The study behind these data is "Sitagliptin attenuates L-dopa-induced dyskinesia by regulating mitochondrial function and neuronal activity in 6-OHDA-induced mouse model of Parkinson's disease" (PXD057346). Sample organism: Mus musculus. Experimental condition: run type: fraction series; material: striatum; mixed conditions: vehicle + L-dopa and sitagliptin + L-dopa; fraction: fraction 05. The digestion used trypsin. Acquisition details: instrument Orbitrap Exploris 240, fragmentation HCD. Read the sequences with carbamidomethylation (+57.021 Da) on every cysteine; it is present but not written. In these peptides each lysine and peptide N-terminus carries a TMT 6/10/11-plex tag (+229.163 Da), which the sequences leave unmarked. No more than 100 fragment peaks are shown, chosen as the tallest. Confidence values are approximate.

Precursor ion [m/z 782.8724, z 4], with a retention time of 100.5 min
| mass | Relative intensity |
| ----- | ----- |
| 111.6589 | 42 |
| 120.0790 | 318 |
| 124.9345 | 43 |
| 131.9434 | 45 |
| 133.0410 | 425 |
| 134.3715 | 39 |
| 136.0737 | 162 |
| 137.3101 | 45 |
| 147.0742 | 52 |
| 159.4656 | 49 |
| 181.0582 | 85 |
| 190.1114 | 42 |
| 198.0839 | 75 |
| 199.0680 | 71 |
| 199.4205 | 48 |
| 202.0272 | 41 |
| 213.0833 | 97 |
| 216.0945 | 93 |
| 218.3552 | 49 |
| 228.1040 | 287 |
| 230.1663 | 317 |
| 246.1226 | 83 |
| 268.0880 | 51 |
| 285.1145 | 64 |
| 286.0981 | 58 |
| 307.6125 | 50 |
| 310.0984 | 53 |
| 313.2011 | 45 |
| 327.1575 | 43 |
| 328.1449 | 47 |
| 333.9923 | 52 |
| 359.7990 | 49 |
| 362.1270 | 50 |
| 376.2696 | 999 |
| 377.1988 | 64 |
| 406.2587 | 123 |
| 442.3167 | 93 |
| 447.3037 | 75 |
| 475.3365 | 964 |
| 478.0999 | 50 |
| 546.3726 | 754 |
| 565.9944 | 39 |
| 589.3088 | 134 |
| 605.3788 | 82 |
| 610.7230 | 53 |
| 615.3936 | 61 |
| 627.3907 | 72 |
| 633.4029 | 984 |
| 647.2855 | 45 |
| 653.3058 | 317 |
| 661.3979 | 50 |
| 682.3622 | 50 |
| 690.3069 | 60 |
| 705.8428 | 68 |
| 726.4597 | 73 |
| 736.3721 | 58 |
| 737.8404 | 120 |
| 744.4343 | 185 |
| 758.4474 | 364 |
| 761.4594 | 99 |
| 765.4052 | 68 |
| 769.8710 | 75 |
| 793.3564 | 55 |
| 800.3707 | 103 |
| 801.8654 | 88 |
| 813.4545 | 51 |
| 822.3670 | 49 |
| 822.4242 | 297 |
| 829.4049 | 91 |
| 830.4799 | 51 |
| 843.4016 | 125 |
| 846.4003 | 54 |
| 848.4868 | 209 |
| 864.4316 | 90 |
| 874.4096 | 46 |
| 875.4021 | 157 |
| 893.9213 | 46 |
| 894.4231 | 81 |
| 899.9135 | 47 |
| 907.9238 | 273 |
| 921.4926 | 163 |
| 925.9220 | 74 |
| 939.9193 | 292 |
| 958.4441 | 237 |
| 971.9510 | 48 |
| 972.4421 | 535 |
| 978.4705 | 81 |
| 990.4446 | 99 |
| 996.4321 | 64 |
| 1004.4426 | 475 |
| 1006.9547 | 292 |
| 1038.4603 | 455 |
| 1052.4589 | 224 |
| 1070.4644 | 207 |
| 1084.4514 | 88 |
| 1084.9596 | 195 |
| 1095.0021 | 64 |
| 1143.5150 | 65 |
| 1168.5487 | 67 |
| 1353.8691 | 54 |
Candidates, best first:
#1 M(ox)FEFQNFERQFEECISQSAVK: 0.99
Modified residues: oxidation on M1; Molecular formula: C133[13C]8H212N32[15N]2O42S2; Monoisotopic mass: 3127.5149 Da; Error: -17.4 ppm; Explained intensity: 53%; Backbone bonds with an ion: 15 of 20; Observed mass: 3127.460 Da
Peaks accounted for:
376.2696  y1
633.4029  y4
475.3365  y2
546.3726  y3
1004.4426  b13^2
133.0410  immonium C(cam)
120.0790  immonium F
230.1663  tag ion
653.3058  b3
939.9193  b12^2
848.4868  y6
1084.9596  b14^2 isotope
744.4343  y5-NH3
875.4021  b11^2
589.3088  b3-CH4SO
737.8404  b9^2
800.3707  b4
761.4594  y5
216.0945  internal SQ
864.4316  b5-CH4SO
1084.4514  b14^2
801.8654  b10^2
978.4705  b6-CH4SO
198.0839  internal SQ-H2O
377.1988  b1
615.3936  y4-H2O
736.3721  b4-CH4SO
793.3564  b10-NH3^2
830.4799  y6-H2O